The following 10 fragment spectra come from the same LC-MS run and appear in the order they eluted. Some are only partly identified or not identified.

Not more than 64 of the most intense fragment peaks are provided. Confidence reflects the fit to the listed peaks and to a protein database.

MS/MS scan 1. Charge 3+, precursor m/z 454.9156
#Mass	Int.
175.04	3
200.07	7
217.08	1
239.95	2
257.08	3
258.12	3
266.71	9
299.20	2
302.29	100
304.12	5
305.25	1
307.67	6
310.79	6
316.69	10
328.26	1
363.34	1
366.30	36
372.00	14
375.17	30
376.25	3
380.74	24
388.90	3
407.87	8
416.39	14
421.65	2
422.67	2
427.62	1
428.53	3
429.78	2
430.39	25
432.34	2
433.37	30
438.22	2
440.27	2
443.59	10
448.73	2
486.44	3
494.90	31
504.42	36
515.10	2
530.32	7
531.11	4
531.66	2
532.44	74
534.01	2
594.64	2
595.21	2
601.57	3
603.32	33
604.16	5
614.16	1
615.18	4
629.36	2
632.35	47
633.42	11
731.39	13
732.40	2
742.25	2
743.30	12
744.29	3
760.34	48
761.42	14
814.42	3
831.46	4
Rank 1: [TMTpro]-QVAQQEAER, secure
Protein: Prohibitin 1 (Phb1, P67778)
Residues whose order the peaks leave open: none
Explained peaks: 175.04: y(1); 266.71: b(2)^2; 302.29: b(3)^2; 304.12: y(2); 316.69: y(5)^2; 366.30: b(4)^2; 372.00: y(6)-H2O^2 or y(6)-NH3^2; 375.17: y(3); 376.25: y(3)+i; 380.74: y(6)^2; 416.39: y(7)^2; 430.39: b(5)^2; 433.37: b(1); 494.90: b(6)^2; 504.42: a(2) or y(4); 530.32: b(7)^2; 532.44: b(2); 603.32: b(3); 604.16: b(3)+i; 632.35: y(5); 633.42: y(5)+i; 731.39: b(4); 732.40: b(4)+i; 743.30: y(6)-NH3; 744.29: y(6)-NH3+i; 760.34: y(6); 761.42: y(6)+i; 814.42: y(7)-NH3; 831.46: y(7)

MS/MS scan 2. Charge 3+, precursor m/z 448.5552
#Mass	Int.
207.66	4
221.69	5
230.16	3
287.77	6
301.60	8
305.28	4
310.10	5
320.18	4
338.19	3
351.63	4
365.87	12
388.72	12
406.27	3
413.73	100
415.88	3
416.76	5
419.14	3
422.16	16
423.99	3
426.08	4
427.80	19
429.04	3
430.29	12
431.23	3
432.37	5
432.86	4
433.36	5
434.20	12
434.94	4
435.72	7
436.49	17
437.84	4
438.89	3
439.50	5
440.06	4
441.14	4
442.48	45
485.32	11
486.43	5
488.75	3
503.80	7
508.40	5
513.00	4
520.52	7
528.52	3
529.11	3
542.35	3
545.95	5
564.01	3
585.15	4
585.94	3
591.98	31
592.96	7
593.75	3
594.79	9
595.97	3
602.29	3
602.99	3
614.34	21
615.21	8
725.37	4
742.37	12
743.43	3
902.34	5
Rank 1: [TMTpro]-HC[Carbamidomethyl]QEFYR, secure
Protein: Caspase recruitment domain-containing protein 19 (Card19, Q9D1I2)
Residues whose order the peaks leave open: Y6-R7
Explained peaks: 301.60: b(2)^2; 338.19: y(2); 365.87: b(3)^2; 430.29: b(4)^2; 485.32: y(3); 602.29: b(2); 614.34: y(4); 615.21: y(4)+i; 742.37: y(5); 743.43: y(5)+i; 902.34: y(6)

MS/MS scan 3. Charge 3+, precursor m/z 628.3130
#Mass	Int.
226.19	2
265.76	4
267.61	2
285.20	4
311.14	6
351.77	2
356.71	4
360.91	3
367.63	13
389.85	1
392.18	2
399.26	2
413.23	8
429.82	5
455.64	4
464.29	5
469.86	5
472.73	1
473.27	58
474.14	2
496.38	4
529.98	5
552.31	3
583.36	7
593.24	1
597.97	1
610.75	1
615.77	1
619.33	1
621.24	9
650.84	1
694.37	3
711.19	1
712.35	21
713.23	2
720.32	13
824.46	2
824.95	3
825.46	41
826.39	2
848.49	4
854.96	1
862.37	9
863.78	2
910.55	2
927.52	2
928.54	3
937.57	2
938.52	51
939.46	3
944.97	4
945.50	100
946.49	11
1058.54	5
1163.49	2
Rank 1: [TMTpro]-SC[Carbamidomethyl]C[Carbamidomethyl]LIPQHSGTYR, secure
Protein: Gamma-crystallin B (Crygb, P04344)
Residues whose order the peaks leave open: G10-R13
Explained peaks: 360.91: y(6)^2; 392.18: b(1); 413.23: b(4)^2; 464.29: y(8)-H2O^2; 473.27: y(8)^2; 496.38: y(4); 529.98: y(9)^2; 552.31: b(2); 583.36: y(5); 712.35: b(3); 713.23: b(3)+i; 720.32: y(6); 825.46: b(4); 826.39: b(4)+i; 848.49: y(7); 910.55: a(5); 928.54: y(8)-NH3; 938.52: b(5); 939.46: b(5)+i; 945.50: y(8); 946.49: y(8)+i; 1058.54: y(9)

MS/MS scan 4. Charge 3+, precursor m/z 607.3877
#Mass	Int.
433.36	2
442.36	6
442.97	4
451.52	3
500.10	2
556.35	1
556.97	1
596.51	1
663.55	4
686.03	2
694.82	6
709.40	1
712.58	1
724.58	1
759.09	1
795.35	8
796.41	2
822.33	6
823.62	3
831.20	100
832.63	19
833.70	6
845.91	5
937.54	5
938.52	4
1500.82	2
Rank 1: [TMTpro]-QYLLDK[TMTpro]K[TMTpro], probable
Protein: Gamma-crystallin S (Crygs, O35486)
Residues whose order the peaks leave open: Y2-L4
Explained peaks: 442.36: y(2)^2; 451.52: y(1); 500.10: y(3)^2; 694.82: y(6)^2; 822.33: b(4); 937.54: b(5); 938.52: b(5)+i

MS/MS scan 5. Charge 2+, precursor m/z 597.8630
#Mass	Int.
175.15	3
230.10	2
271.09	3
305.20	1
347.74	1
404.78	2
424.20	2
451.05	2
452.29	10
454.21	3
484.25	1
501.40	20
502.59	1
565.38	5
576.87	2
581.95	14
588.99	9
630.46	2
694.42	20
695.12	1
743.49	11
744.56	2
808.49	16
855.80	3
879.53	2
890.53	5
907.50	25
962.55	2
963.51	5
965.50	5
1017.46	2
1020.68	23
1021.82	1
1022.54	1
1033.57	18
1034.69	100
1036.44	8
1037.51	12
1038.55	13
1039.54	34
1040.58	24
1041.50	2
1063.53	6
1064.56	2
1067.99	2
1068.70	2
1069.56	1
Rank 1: [TMTpro]-FLQDVLR, secure
Protein: DBF4-type zinc finger-containing protein 2 homolog (Zdbf2, Q5SS00)
Residues whose order the peaks leave open: Q3-D4
Explained peaks: 175.15: y(1); 424.20: a(1); 452.29: b(1); 565.38: b(2); 588.99: p-H2O^2; 743.49: y(6); 744.56: y(6)+i; 808.49: b(4); 879.53: a(5); 890.53: b(5)-NH3; 907.50: b(5); 1020.68: b(6); 1021.82: b(6)+i

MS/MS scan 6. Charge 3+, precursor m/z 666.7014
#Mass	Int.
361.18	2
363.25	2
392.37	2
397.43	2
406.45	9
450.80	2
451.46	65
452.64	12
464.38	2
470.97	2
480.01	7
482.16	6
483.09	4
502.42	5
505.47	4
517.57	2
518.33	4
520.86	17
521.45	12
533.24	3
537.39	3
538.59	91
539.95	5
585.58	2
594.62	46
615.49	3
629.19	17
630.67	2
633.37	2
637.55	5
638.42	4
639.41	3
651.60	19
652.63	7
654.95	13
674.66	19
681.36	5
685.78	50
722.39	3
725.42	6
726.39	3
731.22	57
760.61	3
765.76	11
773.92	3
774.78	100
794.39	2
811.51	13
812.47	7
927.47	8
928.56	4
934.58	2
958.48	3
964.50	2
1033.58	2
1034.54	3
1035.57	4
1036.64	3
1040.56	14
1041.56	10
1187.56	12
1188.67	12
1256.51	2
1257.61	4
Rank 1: [TMTpro]-SIGYSDLFC[Carbamidomethyl]LSK[TMTpro], favoured; or [TMTpro]-SLGYSDLFC[Carbamidomethyl]LSK[TMTpro], outside chance
Explained peaks (first sequence): 392.37: b(1); 406.45: y(4)^2; 451.46: y(1); 452.64: y(1)+i; 464.38: b(6)^2; 505.47: b(2); 520.86: b(7)^2; 538.59: y(2); 594.62: b(8)^2; 633.37: y(3)-H2O; 637.55: y(8)^2; 651.60: y(3); 652.63: y(3)+i; 674.66: b(9)^2; 725.42: b(4); 726.39: b(4)+i; 731.22: b(10)^2; 774.78: b(11)^2; 811.51: y(4); 927.47: b(6); 928.56: b(6)+i; 958.48: y(5); 1040.56: b(7); 1041.56: b(7)+i; 1187.56: b(8)

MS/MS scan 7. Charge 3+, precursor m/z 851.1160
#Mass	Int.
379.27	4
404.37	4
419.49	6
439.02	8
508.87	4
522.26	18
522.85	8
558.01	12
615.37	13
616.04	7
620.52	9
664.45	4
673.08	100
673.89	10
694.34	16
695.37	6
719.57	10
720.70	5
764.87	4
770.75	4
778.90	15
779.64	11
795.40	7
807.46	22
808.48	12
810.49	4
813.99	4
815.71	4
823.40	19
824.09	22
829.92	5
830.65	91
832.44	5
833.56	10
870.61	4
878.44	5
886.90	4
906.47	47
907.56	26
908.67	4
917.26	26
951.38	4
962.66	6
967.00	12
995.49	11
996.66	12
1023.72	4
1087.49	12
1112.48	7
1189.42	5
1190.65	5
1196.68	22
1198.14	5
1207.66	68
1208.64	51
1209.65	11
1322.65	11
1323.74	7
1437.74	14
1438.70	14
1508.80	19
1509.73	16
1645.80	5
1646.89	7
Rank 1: [TMTpro]-NFQIVHADDPDYIVLQFGR, secure
Protein: Tubby-related protein 1 (Tulp1, Q9Z273)
Residues whose order the peaks leave open: N1-Q3, P10-D11, V14-Q16, F17-R19
Explained peaks: 379.27: y(3); 522.26: b(6)^2; 558.01: b(7)^2; 615.37: b(8)^2; 673.08: b(9)^2; 694.34: b(3); 695.37: b(3)+i; 719.57: y(12)^2 or y(6); 778.90: b(11)^2; 807.46: b(4); 808.48: b(4)+i; 823.40: y(14)^2; 832.44: y(7); 906.47: b(5); 907.56: b(5)+i; 917.26: b(13)^2; 995.49: y(8); 1087.49: b(16)^2; 1190.65: y(10)-NH3; 1207.66: y(10); 1208.64: y(10)+i; 1322.65: y(11); 1323.74: y(11)+i; 1437.74: y(12); 1438.70: y(12)+i; 1508.80: y(13); 1509.73: y(13)+i; 1645.80: y(14); 1646.89: y(14)+i

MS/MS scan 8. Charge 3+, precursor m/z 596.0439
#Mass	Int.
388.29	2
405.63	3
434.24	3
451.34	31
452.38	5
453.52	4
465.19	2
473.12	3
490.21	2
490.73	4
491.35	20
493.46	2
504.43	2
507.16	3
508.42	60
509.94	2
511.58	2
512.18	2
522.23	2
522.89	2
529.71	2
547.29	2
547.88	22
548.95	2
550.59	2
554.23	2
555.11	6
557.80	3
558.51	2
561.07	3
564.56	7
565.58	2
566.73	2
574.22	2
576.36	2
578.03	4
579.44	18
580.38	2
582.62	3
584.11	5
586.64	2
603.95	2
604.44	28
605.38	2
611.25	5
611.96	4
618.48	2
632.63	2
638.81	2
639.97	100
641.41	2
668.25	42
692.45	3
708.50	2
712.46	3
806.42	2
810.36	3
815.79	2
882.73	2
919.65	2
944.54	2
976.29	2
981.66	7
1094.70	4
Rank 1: [TMTpro]-LGYPFVIIAGK[TMTpro], secure
Protein: Probable proline--tRNA ligase, mitochondrial (Pars2, Q8CFI5)
Residues whose order the peaks leave open: L1-V6
Explained peaks: 451.34: y(1); 452.38: y(1)+i; 491.35: b(6)^2 or y(2)-NH3; 508.42: y(2); 547.88: b(7)^2; 579.44: y(3); 580.38: y(3)+i; 604.44: b(8)^2; 639.97: b(9)^2; 668.25: b(10)^2; 692.45: y(4); 981.66: b(6); 1094.70: b(7)

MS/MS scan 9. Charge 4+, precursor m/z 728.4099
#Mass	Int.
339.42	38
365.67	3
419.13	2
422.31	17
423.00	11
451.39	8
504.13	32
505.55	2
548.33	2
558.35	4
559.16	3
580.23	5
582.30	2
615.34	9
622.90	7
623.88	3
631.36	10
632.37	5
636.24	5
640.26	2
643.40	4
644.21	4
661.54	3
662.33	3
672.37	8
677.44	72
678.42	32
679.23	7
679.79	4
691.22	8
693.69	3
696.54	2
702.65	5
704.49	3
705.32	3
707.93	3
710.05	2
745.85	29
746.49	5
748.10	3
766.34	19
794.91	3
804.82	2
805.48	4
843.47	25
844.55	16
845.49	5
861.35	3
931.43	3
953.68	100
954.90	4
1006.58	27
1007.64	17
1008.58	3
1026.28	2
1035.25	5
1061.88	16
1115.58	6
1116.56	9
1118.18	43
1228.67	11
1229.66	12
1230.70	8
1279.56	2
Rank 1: [TMTpro]-NPDVLYPSLNIGSFDLAIPEK[TMTpro], secure
Protein: Alpha-1,3/1,6-mannosyltransferase ALG2 (Alg2, Q9DBE8)
Residues whose order the peaks leave open: N1-D3, V4-L5, P7-I11, G12-I18, P19-E20
Explained peaks: 339.42: y(3)^2; 422.31: b(5)^2 or y(5)-H2O^2; 451.39: y(1); 631.36: b(3); 632.37: b(3)+i; 677.44: y(3); 678.42: y(3)+i; 766.34: b(11)^2; 843.47: b(5); 1006.58: b(6); 1007.64: b(6)+i

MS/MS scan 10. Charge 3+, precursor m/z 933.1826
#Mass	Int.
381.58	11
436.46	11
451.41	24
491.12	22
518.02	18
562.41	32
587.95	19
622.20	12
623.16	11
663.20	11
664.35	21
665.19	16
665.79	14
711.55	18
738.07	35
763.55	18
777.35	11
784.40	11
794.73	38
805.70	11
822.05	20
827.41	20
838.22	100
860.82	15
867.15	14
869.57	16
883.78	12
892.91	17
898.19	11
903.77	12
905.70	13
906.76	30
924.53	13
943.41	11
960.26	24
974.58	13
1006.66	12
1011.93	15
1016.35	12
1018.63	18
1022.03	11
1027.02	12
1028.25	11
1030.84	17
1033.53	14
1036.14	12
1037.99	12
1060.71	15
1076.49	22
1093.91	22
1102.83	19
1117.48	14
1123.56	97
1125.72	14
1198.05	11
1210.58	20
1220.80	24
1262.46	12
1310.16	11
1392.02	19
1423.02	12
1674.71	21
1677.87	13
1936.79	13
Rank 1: [TMTpro]-LFQSEALYAFLSPSPDYLK[TMTpro], probable
Protein: Sorting nexin-25 (Snx25, Q3ZT31)
Residues whose order the peaks leave open: L1-A9, P13-D16, Y17-L18
Explained peaks: 451.41: y(1); 562.41: y(7)^2; 664.35: b(9)^2; 738.07: b(10)^2; 794.73: b(11)^2; 838.22: b(12)^2; 1027.02: b(16)-H2O^2; 1036.14: b(16)^2; 1076.49: b(7)-NH3; 1117.48: b(17)^2 or y(17)^2; 1123.56: y(7); 1210.58: y(8); 1674.71: b(12)

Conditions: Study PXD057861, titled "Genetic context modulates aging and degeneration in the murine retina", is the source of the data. Organism(s): Mus musculus. Recorded for this sample: material: retina; mixed conditions: nine mouse strains at 4, 12 and 18 months, both sexes, plus pooled carrier channel. For digestion, trypsin was used. Fragment spectra were generated by CID and measured on Orbitrap Eclipse. Fragment tolerance: 0.5 m/z.